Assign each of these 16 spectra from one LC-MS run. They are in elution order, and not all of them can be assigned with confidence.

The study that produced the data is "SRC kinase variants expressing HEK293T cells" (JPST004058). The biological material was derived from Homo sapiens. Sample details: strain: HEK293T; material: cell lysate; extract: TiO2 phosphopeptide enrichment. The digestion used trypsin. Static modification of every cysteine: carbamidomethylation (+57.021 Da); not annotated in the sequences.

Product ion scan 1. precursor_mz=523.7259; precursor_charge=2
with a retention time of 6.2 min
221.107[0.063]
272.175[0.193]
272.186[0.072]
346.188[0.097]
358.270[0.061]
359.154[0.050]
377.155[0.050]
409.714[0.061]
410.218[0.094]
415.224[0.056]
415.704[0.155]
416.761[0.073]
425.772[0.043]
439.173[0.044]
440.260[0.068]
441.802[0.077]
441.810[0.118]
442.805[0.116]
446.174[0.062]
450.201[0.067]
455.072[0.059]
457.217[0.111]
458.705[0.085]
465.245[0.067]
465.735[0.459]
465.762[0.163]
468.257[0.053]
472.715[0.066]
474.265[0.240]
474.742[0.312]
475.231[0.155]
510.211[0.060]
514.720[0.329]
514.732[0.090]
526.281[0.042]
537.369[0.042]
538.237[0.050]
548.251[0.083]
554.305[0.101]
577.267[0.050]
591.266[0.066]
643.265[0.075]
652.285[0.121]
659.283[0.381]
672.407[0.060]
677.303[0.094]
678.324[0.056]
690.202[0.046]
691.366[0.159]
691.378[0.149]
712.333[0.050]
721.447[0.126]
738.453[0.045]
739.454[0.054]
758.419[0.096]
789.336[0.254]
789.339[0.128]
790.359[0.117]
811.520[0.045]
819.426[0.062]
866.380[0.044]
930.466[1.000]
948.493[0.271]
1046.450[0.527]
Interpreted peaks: 272.175 y2 | 439.173 y3 | 538.237 y4 | 652.285 y5 | 789.339 y6 | 440.260 y4-H3PO4 | 554.305 y5-H3PO4 | 691.366 y6-H3PO4 | 346.188 y6-H3PO4++ | 819.426 y7-H3PO4 | 410.218 y7-H3PO4++ | 450.201 y7-H2O++ | 377.155 b3-H2O | 591.266 b5-NH3 | 677.303 b6-H3PO4 | 474.742 prec-H3PO4++ | 514.720 prec-H2O++ | 1046.450 prec
Suggested sequence: EQHNVS[Phospho]PR
Match confidence: 99%
Other contenders: none
Modified residues: phosphorylation on S6
Theoretical neutral mass: 1045.4342 Da
Error: +2.9 ppm
Intensity explained: 31%
From protein: Sulfate transporter (SLC26A2, P50443)
Position in protein: 7-14

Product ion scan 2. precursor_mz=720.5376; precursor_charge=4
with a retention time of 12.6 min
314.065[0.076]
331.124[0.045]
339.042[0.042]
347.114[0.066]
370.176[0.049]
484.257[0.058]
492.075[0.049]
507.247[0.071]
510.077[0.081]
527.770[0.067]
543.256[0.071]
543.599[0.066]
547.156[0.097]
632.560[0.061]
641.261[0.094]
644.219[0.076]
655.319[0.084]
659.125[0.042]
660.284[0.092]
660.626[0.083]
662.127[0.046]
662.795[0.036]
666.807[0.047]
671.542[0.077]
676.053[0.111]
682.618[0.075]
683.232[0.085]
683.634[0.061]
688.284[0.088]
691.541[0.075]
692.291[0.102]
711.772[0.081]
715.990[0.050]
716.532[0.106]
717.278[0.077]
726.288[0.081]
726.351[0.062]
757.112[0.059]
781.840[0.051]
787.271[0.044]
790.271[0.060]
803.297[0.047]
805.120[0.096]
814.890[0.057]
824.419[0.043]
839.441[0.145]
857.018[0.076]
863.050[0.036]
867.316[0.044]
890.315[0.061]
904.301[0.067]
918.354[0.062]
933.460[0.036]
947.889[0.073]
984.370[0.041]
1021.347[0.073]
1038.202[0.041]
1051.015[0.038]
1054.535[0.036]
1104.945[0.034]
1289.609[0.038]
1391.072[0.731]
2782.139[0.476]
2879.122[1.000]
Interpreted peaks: 655.319 y5 | 726.351 y6 | 839.441 y7 | 484.257 y8++ | 1054.535 y9 | 527.770 y9++ | 660.284 y17+++ | 644.219 b12++ | 370.176 b4-H2O | 803.297 b8-H3PO4 | 904.301 b16-H2O++ | 2879.122 prec
Suggested sequence: KSDGACDS[Phospho]PSSDKENS[Phospho]SQIAQDHQK
Match confidence: 35%
Other contenders: KS[Phospho]DGACDSPSSDKENS[Phospho]SQIAQDHQK [10%]; KSDGACDS[Phospho]PSS[Phospho]DKENSSQIAQDHQK [10%]; KSDGACDS[Phospho]PS[Phospho]SDKENSSQIAQDHQK [10%]; other [35%]

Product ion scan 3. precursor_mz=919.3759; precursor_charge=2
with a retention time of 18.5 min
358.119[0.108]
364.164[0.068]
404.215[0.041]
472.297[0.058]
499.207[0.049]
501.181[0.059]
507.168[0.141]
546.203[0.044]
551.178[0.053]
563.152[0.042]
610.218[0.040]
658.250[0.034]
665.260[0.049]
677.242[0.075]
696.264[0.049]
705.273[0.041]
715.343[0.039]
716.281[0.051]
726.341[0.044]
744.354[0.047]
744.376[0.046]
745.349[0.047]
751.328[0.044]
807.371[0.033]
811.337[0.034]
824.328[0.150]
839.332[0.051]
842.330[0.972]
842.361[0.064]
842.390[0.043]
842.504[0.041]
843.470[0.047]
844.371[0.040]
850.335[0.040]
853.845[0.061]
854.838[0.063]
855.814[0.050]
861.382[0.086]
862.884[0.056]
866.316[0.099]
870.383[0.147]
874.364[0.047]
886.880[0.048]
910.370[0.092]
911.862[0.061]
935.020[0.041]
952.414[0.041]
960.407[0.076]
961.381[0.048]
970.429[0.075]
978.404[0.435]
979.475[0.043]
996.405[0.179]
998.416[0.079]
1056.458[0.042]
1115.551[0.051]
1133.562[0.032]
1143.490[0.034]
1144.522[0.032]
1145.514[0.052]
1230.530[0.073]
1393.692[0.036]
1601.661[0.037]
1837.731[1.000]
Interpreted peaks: 404.215 y3 | 658.250 y5 | 842.330 y7 | 1056.458 y9 | 1143.490 y10 | 1230.530 y11 | 853.845 y15++ | 507.168 b4 | 996.405 b9 | 744.354 y7-H3PO4 | 824.328 y7-H2O | 1601.661 y14-H2O | 677.242 b6-H2O | 866.316 b8-NH3 | 978.404 b9-H2O | 870.383 prec-H3PO4++ | 910.370 prec-H2O++ | 1837.731 prec
Suggested sequence: MSQCTSSTIPSSS[Phospho]QEK
Match confidence: 45%
Other contenders: MSQCTSSTIPSS[Phospho]SQEK [40%]; MSQCTSSTIPS[Phospho]SSQEK [15%]
From protein: Nuclear receptor coactivator 3 (NCOA3, Q9Y6Q9)
Position in protein: 766-781

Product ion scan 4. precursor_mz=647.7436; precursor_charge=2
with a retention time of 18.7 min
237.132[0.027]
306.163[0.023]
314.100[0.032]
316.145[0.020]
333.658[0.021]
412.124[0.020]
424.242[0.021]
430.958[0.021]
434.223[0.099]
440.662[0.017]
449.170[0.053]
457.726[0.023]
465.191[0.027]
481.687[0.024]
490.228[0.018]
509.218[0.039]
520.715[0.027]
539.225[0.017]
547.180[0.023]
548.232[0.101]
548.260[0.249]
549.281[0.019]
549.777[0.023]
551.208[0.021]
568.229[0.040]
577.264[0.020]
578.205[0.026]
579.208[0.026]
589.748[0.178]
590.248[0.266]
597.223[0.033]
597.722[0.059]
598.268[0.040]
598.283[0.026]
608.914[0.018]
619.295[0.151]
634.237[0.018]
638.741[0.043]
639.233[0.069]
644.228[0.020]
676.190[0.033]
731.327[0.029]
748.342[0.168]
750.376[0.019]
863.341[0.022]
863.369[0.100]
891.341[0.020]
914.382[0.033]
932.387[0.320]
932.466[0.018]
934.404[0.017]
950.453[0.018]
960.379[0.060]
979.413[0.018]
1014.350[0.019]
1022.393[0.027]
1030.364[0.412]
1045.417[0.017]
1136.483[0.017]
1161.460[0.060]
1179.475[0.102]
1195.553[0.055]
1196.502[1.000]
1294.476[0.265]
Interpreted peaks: 306.163 y2 | 434.223 y3 | 548.260 y4 | 619.295 y5 | 748.342 y6 | 863.369 y7 | 1030.364 y8 | 597.223 y9++ | 676.190 b5 | 731.327 y6-NH3 | 932.387 y8-H3PO4 | 548.232 y9-H3PO4++ | 449.170 b4-H3PO4 | 578.205 b5-H3PO4 | 891.341 b8-H3PO4 | 1022.393 b9-H3PO4 | 638.741 prec-H2O++ | 639.233 prec-NH3++ | 1294.476 prec
Suggested sequence: TYS[Phospho]DEANQMR
Match confidence: 99%
Other contenders: none
Modified residues: phosphorylation on S3
Theoretical neutral mass: 1293.4697 Da
Error: +2.3 ppm
Intensity explained: 46%
From protein: Rab11 family-interacting protein 5 (RAB11FIP5, Q9BXF6)
Position in protein: 305-314

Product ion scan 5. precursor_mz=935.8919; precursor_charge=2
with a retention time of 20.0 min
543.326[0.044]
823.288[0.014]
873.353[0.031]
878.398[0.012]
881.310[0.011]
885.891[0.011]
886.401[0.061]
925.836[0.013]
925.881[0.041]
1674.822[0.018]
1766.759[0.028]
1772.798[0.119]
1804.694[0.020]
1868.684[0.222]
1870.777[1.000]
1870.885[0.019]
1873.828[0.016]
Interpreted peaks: 543.326 y5 | 1870.777 prec
Suggested sequence: RYSSSGT[Phospho]PSSAS[Phospho]PALSR
Match confidence: 10%
Other contenders: RYSS[Phospho]SGTPSSAS[Phospho]PALSR [5%]; RYSSS[Phospho]GTPSSAS[Phospho]PALSR [5%]; RYS[Phospho]SSGTPSSAS[Phospho]PALSR [5%]; other [75%]

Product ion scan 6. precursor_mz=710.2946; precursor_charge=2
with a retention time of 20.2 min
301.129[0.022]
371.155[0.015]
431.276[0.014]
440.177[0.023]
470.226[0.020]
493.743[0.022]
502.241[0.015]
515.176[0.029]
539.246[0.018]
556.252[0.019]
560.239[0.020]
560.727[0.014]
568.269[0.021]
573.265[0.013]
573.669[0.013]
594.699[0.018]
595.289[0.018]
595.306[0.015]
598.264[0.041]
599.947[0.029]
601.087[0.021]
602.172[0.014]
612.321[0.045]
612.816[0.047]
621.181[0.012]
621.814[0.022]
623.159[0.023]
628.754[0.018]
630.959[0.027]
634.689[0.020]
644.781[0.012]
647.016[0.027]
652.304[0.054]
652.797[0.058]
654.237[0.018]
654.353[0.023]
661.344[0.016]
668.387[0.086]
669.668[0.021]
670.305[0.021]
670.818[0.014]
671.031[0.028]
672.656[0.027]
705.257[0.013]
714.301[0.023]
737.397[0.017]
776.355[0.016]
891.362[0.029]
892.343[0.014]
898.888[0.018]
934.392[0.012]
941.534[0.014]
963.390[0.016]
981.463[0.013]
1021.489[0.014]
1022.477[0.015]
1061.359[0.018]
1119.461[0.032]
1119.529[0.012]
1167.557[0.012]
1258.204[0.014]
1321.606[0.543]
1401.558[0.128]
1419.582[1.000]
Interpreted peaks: 431.276 y4 | 598.264 y5 | 1119.461 y10 | 560.239 y10++ | 301.129 b2 | 654.237 b5 | 668.387 y7-H3PO4 | 1021.489 y10-H3PO4 | 568.269 y11-H3PO4++ | 556.252 b5-H3PO4 | 1419.582 prec
Suggested sequence: WNS[Phospho]VSPAS[Phospho]AGKR
Match confidence: 55%
Other contenders: WNSVS[Phospho]PAS[Phospho]AGKR [35%]
From protein: Protein LYRIC (MTDH, Q86UE4)
Position in protein: 304-315

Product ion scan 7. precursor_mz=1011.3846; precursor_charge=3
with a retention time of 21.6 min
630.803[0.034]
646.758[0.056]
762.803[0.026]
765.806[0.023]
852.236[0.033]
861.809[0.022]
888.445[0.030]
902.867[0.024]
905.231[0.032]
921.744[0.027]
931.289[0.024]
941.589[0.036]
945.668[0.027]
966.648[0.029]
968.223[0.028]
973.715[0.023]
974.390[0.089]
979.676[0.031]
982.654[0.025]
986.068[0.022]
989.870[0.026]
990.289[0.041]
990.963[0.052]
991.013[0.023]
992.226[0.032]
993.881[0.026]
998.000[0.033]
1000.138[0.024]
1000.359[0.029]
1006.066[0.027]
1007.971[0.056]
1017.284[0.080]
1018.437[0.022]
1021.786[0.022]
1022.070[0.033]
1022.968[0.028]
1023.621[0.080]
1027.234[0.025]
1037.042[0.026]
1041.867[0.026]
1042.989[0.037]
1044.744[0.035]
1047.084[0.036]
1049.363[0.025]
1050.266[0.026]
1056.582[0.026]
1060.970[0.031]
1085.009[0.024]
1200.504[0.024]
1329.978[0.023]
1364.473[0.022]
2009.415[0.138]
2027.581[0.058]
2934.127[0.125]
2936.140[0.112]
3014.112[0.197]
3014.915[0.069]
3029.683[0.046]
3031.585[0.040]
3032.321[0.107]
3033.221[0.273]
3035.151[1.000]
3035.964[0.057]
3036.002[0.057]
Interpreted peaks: 646.758 y11++ | 1049.363 b18++ | 993.881 y17-NH3++ | 861.809 b15-H2O++
Suggested sequence: S[Phospho]SLSNNECGSLDKTS[Phospho]PEMSNSNNDER
Match confidence: 10%
Other contenders: SSLS[Phospho]NNECGSLDKTS[Phospho]PEMSNSNNDER [10%]; SS[Phospho]LSNNECGSLDKTS[Phospho]PEMSNSNNDER [10%]; other [70%]

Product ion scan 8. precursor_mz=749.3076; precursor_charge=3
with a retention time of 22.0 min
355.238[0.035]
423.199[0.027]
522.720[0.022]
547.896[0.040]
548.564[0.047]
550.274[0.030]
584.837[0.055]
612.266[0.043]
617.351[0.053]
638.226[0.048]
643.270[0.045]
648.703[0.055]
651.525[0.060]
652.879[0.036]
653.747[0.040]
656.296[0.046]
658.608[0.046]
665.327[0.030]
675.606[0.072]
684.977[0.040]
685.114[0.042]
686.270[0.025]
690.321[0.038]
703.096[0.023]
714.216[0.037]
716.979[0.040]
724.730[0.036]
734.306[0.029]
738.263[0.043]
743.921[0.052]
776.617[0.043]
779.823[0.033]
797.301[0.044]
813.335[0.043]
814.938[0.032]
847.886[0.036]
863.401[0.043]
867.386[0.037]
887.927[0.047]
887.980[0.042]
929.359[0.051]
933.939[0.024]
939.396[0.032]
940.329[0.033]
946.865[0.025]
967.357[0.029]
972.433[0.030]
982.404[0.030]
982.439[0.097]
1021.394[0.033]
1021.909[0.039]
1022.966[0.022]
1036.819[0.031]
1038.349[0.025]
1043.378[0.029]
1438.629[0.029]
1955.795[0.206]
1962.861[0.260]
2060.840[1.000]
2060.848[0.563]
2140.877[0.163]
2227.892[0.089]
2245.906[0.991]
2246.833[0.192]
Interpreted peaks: 946.865 y17++ | 982.404 y18++ | 2060.840 y19 | 1021.394 b19++ | 2140.877 b20 | 1962.861 y19-H3PO4 | 1021.909 y19-H2O++ | 423.199 b5-H3PO4 | 972.433 b19-H3PO4++
Suggested sequence: GQPAS[Phospho]PSAHMVSHSHS[Phospho]PSVVS
Match confidence: 35%
Other contenders: GQPAS[Phospho]PSAHMVS[Phospho]HSHSPSVVS [10%]; GQPAS[Phospho]PSAHMVSHS[Phospho]HSPSVVS [5%]; GQPASPSAHMVS[Phospho]HSHS[Phospho]PSVVS [5%]; other [45%]

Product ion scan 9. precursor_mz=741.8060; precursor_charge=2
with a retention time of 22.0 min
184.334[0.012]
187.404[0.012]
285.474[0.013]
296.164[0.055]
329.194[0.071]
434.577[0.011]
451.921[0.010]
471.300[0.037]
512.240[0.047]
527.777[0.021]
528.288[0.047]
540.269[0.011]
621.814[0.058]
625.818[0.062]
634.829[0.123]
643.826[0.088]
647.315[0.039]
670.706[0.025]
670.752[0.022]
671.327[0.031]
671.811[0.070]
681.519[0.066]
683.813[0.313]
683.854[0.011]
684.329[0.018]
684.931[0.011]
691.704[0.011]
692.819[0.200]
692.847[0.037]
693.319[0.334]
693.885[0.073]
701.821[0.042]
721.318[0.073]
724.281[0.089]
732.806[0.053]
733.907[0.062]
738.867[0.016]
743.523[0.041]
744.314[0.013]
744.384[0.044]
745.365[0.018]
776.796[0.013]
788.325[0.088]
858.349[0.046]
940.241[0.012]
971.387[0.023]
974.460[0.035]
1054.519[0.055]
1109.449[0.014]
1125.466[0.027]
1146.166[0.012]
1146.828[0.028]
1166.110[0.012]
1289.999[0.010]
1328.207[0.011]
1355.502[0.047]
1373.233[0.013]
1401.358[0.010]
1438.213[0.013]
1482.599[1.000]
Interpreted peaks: 788.325 y6 | 528.288 b5 | 971.387 b8 | 744.384 b7-H3PO4 | 974.460 b9-H3PO4 | 692.819 prec-H3PO4++ | 732.806 prec-H2O++ | 1482.599 prec | 693.319 prec-H3PO4++ isotope
Suggested sequence: RGLNSS[Phospho]FETS[Phospho]PK
Match confidence: 80%
Other contenders: other [20%]

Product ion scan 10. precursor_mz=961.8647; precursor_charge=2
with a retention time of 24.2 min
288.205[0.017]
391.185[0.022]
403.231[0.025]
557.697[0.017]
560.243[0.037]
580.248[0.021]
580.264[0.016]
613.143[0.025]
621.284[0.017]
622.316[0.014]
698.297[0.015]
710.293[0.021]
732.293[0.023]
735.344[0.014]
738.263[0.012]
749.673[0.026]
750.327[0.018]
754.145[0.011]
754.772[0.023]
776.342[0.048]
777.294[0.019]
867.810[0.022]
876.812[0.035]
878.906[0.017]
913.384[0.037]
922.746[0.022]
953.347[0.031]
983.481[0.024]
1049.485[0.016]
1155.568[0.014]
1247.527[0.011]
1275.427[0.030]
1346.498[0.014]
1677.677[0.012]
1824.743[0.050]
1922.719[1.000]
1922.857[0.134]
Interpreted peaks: 288.205 y2 | 403.231 y3 | 776.342 y6 | 754.772 y12++ | 876.812 y14++ | 867.810 y14-H2O++ | 560.243 b5-H2O | 953.347 prec-NH3++ | 1922.719 prec
Suggested sequence: IGDEYAEDSS[Phospho]DEEDIR
Match confidence: 45%
Other contenders: IGDEYAEDS[Phospho]SDEEDIR [40%]; other [15%]
From protein: Ribosome biogenesis protein BOP1 (BOP1, Q14137)
Position in protein: 118-133

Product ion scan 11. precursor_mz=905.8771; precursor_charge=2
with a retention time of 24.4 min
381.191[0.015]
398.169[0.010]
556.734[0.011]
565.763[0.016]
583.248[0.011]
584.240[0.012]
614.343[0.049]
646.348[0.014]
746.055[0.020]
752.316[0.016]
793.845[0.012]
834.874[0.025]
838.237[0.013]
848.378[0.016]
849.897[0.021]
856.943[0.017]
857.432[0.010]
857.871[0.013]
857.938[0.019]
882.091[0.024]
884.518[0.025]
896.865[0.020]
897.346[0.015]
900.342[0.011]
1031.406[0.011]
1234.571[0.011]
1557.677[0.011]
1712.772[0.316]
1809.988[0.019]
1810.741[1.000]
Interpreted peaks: 614.343 y5 | 556.734 y9++ | 398.169 b4 | 584.240 b5 | 896.865 prec-H2O++ | 897.346 prec-NH3++ | 1810.741 prec
Suggested sequence: [Gln->pyro-Glu]-QNTAWDTETS[Phospho]PRGER
Match confidence: 75%
Other contenders: [Gln->pyro-Glu]-QNTAWDTET[Phospho]SPRGER [5%]; [Gln->pyro-Glu]-QNTAWDT[Phospho]ETSPRGER [5%]
From protein: Trinucleotide repeat-containing gene 6A protein (TNRC6A, Q8NDV7)
Position in protein: 730-744

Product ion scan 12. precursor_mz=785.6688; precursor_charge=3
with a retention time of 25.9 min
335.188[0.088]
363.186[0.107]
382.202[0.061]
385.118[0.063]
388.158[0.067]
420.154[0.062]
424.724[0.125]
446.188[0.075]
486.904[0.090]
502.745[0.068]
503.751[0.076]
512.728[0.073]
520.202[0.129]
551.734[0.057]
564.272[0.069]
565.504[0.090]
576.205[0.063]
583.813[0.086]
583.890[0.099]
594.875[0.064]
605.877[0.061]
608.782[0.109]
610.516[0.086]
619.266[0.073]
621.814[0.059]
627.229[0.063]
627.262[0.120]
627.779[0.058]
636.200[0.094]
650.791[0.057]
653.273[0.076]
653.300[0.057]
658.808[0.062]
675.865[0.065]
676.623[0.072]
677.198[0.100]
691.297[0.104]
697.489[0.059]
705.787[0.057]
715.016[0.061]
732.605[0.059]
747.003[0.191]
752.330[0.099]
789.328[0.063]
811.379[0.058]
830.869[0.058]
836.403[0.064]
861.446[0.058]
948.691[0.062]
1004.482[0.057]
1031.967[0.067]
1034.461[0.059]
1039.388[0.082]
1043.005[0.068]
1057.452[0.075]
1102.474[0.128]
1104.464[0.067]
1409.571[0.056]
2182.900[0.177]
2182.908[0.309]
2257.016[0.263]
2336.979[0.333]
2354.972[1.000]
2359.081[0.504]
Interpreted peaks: 363.186 y3 | 424.724 y8++ | 1102.474 y10 | 551.734 y10++ | 658.808 y12++ | 2182.900 y19 | 653.273 b6 | 1039.388 b9 | 520.202 b9++ | 627.262 b11++ | 1004.482 y10-H3PO4 | 502.745 y10-H3PO4++ | 1409.571 b13-H3PO4
Suggested sequence: TAANKS[Phospho]PCETISS[Phospho]PSSTLESK
Match confidence: 55%
Other contenders: TAANKS[Phospho]PCETIS[Phospho]SPSSTLESK [15%]; T[Phospho]AANKSPCETISS[Phospho]PSSTLESK [10%]; other [20%]
From protein: Protein TANC1 (TANC1, Q9C0D5)
Position in protein: 202-222

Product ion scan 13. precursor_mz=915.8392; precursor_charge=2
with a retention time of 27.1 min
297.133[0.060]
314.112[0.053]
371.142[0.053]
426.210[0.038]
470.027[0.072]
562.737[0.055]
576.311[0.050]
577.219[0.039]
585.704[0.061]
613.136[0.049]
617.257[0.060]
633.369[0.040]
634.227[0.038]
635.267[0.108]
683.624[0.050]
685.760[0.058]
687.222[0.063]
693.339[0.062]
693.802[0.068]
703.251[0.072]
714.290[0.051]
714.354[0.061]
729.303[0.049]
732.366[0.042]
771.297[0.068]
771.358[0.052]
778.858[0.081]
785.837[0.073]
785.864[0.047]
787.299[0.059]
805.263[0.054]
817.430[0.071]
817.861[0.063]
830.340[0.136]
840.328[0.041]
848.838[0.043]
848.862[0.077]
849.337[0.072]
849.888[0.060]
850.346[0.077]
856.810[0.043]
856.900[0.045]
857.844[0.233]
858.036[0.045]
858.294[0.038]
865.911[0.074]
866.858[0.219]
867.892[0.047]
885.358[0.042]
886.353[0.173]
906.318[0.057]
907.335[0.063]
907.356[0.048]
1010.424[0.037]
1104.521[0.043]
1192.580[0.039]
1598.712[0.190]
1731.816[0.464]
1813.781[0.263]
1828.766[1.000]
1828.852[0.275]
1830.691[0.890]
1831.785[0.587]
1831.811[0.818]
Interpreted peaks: 576.311 y6 | 830.340 y8 | 787.299 y14++ | 634.227 b5 | 732.366 y8-H3PO4 | 371.142 b3-H2O | 703.251 b6-H3PO4 | 866.858 prec-H3PO4++ | 907.335 prec-NH3++ | 1830.691 prec
Suggested sequence: EQMMNS[Phospho]SIS[Phospho]SGSGSLR
Match confidence: 35%
Other contenders: EQMMNS[Phospho]SISS[Phospho]GSGSLR [25%]; EQMMNSS[Phospho]ISS[Phospho]GSGSLR [15%]; EQMMNSS[Phospho]IS[Phospho]SGSGSLR [10%]; other [15%]
From protein: Disks large homolog 1 (DLG1, Q12959)
Position in protein: 562-577

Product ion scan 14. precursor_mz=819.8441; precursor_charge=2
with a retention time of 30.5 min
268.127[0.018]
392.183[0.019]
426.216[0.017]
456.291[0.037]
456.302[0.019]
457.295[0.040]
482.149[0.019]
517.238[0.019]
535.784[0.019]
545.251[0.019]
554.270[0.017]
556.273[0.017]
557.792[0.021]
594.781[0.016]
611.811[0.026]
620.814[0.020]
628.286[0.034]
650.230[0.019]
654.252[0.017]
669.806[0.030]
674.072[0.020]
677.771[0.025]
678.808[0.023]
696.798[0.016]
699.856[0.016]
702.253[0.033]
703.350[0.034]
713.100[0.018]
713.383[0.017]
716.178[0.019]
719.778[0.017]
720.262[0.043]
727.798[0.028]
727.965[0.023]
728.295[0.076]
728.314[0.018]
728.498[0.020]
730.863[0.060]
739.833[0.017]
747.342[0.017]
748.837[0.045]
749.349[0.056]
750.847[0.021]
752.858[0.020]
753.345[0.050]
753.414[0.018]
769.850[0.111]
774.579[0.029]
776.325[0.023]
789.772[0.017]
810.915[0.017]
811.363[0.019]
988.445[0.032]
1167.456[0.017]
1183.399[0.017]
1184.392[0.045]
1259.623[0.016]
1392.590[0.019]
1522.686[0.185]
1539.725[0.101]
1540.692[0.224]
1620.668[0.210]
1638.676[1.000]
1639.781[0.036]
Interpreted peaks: 456.291 y4 | 988.445 y8 | 545.251 y9++ | 727.798 y12++ | 776.325 y13++ | 1183.399 b10 | 628.286 y11-H3PO4++ | 678.808 y12-H3PO4++ | 268.127 b3-H2O | 720.262 b7-H3PO4 | 1638.676 prec
Suggested sequence: SPTS[Phospho]PTS[Phospho]PHMPALR
Match confidence: 80%
Other contenders: SPT[Phospho]SPTS[Phospho]PHMPALR [5%]; other [15%]
From protein: Transcription factor SOX-5 (SOX5, P35711)
Position in protein: 408-421

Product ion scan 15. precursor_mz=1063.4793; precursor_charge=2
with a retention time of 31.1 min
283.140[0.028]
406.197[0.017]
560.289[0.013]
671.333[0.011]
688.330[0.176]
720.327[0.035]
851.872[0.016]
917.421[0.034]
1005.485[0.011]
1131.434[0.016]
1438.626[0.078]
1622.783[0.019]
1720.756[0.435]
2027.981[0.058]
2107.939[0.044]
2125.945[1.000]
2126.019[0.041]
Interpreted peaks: 1131.434 y10 | 1438.626 y13 | 1720.756 y16 | 917.421 y17++ | 406.197 b3 | 688.330 b6 | 1622.783 y16-H3PO4 | 851.872 y16-H2O++ | 2125.945 prec | 283.140 internal-PGQ
Suggested sequence: EYIPGQPPLSQSSDSS[Phospho]PTR
Match confidence: 30%
Other contenders: EYIPGQPPLSQSSDS[Phospho]SPTR [5%]; EYIPGQPPLSQSS[Phospho]DSSPTR [5%]; EYIPGQPPLSQSSDSSPT[Phospho]R [5%]; other [55%]

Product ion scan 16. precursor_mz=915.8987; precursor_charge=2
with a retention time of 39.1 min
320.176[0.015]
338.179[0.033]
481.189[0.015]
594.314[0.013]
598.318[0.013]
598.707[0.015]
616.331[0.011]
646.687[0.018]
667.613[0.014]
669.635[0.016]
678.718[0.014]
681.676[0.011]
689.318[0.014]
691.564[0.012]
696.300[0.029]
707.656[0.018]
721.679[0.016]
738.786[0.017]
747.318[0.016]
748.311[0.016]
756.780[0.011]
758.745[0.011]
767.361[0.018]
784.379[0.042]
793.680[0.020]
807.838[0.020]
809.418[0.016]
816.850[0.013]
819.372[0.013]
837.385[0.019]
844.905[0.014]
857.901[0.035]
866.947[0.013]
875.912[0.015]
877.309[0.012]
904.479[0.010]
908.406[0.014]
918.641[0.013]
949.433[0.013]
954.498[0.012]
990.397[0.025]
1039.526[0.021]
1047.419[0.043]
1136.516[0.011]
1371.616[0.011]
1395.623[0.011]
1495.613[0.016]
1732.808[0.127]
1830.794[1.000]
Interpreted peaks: 696.300 y6 | 877.309 y7 | 990.397 y8 | 1047.419 y9 | 747.318 y12++ | 338.179 b3 | 784.379 b6 | 954.498 b8 | 598.318 y6-H3PO4 | 949.433 y9-H3PO4 | 1395.623 y12-H3PO4 | 738.786 y12-NH3++ | 320.176 b3-H2O | 1830.794 prec
Suggested sequence: SLHPWYGIT[Phospho]PTSS[Phospho]PK
Match confidence: 65%
Other contenders: SLHPWYGIT[Phospho]PTS[Phospho]SPK [15%]; SLHPWYGIT[Phospho]PT[Phospho]SSPK [5%]
From protein: MICAL-like protein 1 (MICALL1, Q8N3F8)
Position in protein: 459-473